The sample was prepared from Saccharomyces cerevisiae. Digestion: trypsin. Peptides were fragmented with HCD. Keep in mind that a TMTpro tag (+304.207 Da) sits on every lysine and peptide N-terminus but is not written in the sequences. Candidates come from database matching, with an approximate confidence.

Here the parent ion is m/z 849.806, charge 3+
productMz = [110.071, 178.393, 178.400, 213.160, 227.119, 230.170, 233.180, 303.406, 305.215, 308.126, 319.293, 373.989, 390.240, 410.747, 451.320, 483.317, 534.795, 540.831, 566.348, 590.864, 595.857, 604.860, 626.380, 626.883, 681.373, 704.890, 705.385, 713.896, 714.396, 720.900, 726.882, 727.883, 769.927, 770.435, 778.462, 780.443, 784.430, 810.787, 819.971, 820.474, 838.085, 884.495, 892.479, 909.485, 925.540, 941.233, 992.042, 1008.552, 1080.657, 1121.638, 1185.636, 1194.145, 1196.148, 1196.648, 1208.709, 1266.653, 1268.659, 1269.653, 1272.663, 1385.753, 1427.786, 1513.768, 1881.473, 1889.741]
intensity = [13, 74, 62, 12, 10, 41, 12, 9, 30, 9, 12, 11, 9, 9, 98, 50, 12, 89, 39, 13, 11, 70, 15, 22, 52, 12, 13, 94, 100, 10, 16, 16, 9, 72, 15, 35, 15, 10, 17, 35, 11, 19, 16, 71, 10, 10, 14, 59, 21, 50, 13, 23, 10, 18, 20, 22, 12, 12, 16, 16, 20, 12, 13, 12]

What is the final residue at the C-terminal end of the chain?
Lysine (K).

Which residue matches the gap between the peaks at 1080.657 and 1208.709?
A residue mass of 128.059, that of glutamine (Q), matches the observed gap of 128.052.

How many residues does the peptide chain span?
Residue count: 13.

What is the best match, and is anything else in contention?
KLDDQW[+31.9898]LVEVDDK (prob. 0.90)

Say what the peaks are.
int. LV 213.160; cleaved tag 305.215; y1+ 451.320; b3++ 483.317; b4++ 540.831; y2+ 566.348; b5-H2O++ 595.857; b5++ 604.860; y3+ 681.373; b6-H2O++ 704.890; b6-NH3++ 705.385; b6++ 713.896; b6++ isotope 714.396; b7++ 770.435; y4+ 780.443; b8++ 819.971; b9++ 884.495; y5+ 909.485; y6+ 1008.552; b4+ 1080.657; y7+ 1121.638; b5+ 1208.709

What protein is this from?
Regulator of ribosome biosynthesis (RRS1, Q08746), residues 153 to 165.

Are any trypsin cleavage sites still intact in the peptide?
1 in total, after K1.